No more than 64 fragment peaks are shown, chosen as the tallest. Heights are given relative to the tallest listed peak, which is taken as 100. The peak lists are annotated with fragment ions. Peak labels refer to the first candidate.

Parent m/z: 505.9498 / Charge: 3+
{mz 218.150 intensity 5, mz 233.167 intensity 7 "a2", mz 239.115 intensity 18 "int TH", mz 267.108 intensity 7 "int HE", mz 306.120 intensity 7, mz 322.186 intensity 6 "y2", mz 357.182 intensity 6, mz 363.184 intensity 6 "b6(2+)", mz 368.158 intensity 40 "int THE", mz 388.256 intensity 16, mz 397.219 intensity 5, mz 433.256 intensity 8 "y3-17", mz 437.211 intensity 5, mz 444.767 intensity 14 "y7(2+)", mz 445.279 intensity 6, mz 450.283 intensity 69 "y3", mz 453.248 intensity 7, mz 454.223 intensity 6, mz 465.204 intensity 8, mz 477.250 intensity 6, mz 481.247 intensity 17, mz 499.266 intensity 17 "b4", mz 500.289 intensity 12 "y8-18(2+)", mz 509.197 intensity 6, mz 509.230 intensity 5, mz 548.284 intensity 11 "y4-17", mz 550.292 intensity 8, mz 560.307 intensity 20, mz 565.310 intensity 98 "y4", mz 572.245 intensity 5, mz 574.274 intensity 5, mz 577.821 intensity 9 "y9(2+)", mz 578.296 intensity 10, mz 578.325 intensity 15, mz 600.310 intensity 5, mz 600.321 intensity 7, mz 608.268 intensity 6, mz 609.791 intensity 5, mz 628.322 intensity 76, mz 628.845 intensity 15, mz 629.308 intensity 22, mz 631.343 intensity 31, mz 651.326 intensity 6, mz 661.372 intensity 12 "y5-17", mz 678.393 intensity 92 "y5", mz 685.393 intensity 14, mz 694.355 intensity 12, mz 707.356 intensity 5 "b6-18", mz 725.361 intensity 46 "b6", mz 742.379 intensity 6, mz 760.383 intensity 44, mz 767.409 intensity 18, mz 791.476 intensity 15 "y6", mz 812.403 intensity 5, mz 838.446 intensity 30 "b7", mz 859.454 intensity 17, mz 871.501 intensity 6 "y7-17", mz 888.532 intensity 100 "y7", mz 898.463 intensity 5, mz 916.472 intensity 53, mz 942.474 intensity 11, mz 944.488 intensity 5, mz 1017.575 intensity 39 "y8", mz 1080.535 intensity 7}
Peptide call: FLTHEPIIDKFR (prob. 99%)
Error: +2.0 ppm
Matched intensity: 55%
Bonds covered: 8 of 11
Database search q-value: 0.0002
Precursor neutral mass: 1514.828 Da

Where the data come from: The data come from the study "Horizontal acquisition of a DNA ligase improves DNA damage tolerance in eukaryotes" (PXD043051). The sample comes from Adineta vaga. The peptides come from proteins digested with trypsin. For these measurements the instrument was timsTOF Pro.